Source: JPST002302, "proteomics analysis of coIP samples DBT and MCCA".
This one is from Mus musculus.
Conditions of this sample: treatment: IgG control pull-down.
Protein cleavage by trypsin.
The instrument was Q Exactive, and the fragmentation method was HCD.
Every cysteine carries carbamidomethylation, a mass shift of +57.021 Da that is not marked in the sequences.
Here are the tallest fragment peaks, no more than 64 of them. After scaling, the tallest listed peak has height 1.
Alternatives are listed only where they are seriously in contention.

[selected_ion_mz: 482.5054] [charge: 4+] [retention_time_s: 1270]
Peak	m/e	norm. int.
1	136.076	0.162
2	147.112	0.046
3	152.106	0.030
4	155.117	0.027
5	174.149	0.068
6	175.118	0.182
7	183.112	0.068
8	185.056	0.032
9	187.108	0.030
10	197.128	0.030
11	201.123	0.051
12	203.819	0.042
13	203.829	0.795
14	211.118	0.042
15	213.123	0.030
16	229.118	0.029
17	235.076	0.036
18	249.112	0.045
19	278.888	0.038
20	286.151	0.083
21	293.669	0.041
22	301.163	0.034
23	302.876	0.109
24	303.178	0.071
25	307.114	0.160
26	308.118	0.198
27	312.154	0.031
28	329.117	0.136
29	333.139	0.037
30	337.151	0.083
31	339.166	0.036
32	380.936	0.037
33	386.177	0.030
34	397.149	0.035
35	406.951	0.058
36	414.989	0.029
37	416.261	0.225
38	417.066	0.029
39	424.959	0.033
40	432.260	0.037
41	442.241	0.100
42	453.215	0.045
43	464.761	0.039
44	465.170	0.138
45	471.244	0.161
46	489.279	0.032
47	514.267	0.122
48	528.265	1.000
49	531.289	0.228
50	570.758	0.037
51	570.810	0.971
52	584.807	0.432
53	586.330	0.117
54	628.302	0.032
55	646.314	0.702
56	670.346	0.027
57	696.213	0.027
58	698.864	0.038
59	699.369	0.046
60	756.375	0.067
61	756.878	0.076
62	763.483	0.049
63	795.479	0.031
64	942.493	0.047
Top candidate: ARVDVERDNLIDDLQR
Confidence: 99%
Modifications: none; Calculated monoisotopic mass: 1925.9919 Da; Error: +0.3 ppm; Intensity explained: 47%; Bonds covered: 10 of 15; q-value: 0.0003; Protein: Desmin (Des, P31001); Residues: 173-188; Measured neutral mass: 1925.992 Da
Marked peaks: 175.12: y1, 201.12: internal-VE-CO, 211.12: b2-NH3, 229.12: internal-VE, 286.15: y2-NH3, 303.18: y2, 386.18: internal-RDN, 416.26: y3, 442.24: b4, 471.24: b8++, 514.27: y4-NH3, 528.27: b9++, 531.29: y4, 584.81: b10++, 628.30: y5-H2O, 646.31: y5, 670.35: b6, 698.86: b12++, 699.37: b12++ isotope, 756.38: b13++, 756.88: b13++ isotope